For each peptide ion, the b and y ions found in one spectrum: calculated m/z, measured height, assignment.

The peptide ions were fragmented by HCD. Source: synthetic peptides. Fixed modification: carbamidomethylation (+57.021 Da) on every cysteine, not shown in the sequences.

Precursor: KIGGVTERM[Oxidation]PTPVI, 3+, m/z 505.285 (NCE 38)
[132.102, 100] = y1
[231.170, 8] = y2
[242.186, 15] = b2
[278.676, 3] = b6^2+
[299.208, 10] = b3
[328.223, 13] = y3
[356.229, 15] = b4
[421.248, 11] = b8^2+
[455.298, 26] = b5
[494.766, 60] = b9^2+
[543.292, 5] = b10^2+
[556.345, 3] = b6
[579.813, 21] = y10^2+
[593.816, 42] = b11^2+
[642.342, 3] = b12^2+
[685.388, 3] = b7
[691.877, 2] = b13^2+
[1059.550, 2] = y9

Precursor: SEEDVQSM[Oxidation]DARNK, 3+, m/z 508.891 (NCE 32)
[147.113, 9] = y1
[217.082, 78] = b2
[261.156, 5] = y2
[346.124, 3] = b3
[417.257, 4] = y3
[419.198, 17] = y7^2+
[461.151, 5] = b4
[483.227, 26] = y8^2+
[488.294, 17] = y4
[532.761, 37] = y9^2+
[590.275, 41] = y10^2+
[603.321, 15] = y5
[654.796, 100] = y11^2+
[719.317, 10] = y12^2+
[750.356, 9] = y6
[837.388, 40] = y7
[965.447, 14] = y8

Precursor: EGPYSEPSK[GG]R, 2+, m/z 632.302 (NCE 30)
[175.119, 7] = y1
[187.071, 2] = b2
[284.124, 4] = b3
[447.187, 2] = b4
[504.289, 3] = y3
[534.219, 2] = b5
[539.270, 39] = y8^2+
[567.781, 8] = y9^2+
[601.342, 100] = y4
[663.262, 3] = b6
[730.384, 30] = y5
[817.416, 58] = y6
[980.480, 12] = y7
[1077.532, 2] = y8

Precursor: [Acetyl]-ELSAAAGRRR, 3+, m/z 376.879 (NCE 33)
[175.119, 45] = y1
[285.145, 4] = b2
[308.194, 3] = y5^2+
[331.220, 2] = y2
[343.712, 11] = y6^2+
[379.231, 28] = y7^2+
[422.747, 100] = y8^2+
[479.289, 35] = y9^2+

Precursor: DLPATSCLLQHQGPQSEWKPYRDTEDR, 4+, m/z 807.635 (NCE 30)
[175.119, 50] = y1
[229.118, 35] = b2
[290.146, 30] = y2
[326.171, 10] = b3
[520.236, 15] = y4
[526.244, 15] = y8^2+
[602.952, 10] = y14^3+
[683.331, 20] = y10^2+
[710.331, 15] = y17^3+
[711.346, 10] = b13^2+
[790.712, 15] = y19^3+
[791.364, 30] = y6
[828.407, 10] = y20^3+
[881.750, 20] = y21^3+
[903.924, 30] = y14^2+
[910.761, 45] = y22^3+
[932.435, 95] = y15^2+
[944.444, 100] = y23^3+
[968.123, 70] = y24^3+
[996.464, 35] = y16^2+
[1000.474, 100] = y25^3+
[1064.993, 35] = y17^2+
[1129.023, 15] = y18^2+
[1185.565, 10] = y19^2+
[1365.655, 10] = y10

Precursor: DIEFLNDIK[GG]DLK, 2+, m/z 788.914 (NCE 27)
[147.113, 15] = y1
[229.118, 58] = b2
[260.197, 22] = y2
[358.161, 94] = b3
[375.224, 23] = y3
[480.261, 3] = y7^2+
[505.229, 55] = b4
[536.803, 6] = y8^2+
[610.338, 27] = y9^2+
[617.362, 26] = y4
[618.313, 16] = b5
[674.859, 39] = y10^2+
[730.446, 18] = y5
[845.473, 30] = y6
[847.383, 7] = b7
[959.516, 100] = y7
[1072.600, 66] = y8
[1202.605, 8] = b9
[1219.668, 53] = y9
[1317.632, 7] = b10
[1348.711, 24] = y10
[1430.716, 3] = b11

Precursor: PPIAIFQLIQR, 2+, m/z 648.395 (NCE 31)
[175.119, 20] = y1
[195.113, 13] = b2
[303.178, 10] = y2
[308.197, 26] = b3
[379.234, 38] = b4
[402.740, 2] = y6^2+
[416.262, 11] = y3
[459.282, 1] = y7^2+
[492.318, 21] = b5
[529.346, 15] = y4
[551.343, 1] = y9^2+
[599.869, 52] = y10^2+
[639.386, 9] = b6
[657.404, 30] = y5
[767.445, 7] = b7
[804.473, 85] = y6
[880.529, 6] = b8
[917.557, 49] = y7
[988.594, 100] = y8
[993.613, 3] = b9
[1101.678, 36] = y9
[1121.672, 2] = b10
[1198.731, 45] = y10